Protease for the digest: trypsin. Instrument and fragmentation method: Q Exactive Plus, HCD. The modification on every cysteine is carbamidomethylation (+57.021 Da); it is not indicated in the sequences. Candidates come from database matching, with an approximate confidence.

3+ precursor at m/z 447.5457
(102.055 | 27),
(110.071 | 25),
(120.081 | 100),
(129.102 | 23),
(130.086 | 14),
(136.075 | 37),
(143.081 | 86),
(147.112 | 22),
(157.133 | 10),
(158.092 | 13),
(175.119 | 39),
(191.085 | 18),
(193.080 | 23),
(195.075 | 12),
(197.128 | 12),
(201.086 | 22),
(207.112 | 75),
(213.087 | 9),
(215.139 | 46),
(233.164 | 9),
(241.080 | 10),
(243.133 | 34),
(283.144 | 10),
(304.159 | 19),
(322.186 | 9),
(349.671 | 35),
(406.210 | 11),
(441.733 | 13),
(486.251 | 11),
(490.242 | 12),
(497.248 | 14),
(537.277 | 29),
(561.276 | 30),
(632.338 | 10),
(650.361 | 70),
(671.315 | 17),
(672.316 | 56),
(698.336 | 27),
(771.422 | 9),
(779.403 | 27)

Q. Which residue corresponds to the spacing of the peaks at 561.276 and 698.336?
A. The gap is 137.060, which matches histidine (H), residue mass 137.059.

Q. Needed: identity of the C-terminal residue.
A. Arginine, R.

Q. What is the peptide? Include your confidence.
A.
1) EEAEALHAWER 99%

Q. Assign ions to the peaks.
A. 175.12: y1 | 304.16: y2 | 490.24: y3 | 561.28: y4 | 698.34: y5 | 349.67: y5++ | 406.21: y6++ | 441.73: y7++ | 158.09: y1-NH3 | 497.25: y8-H2O++ | 241.08: b2-H2O | 102.06: a1 | 322.19: internal ALH | 110.07: Imm-H

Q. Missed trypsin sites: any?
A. Zero.

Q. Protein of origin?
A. Microtubule-associated protein 1A (Map1a, Q9QYR6), residues 2358 to 2368.

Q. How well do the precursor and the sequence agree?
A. The m/z should be 447.5458 in theory, so the error is -0.3 ppm.

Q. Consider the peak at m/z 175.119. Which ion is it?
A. The peak at m/z 175.119 comes from y1, that is, the last residue (R), charge 1+.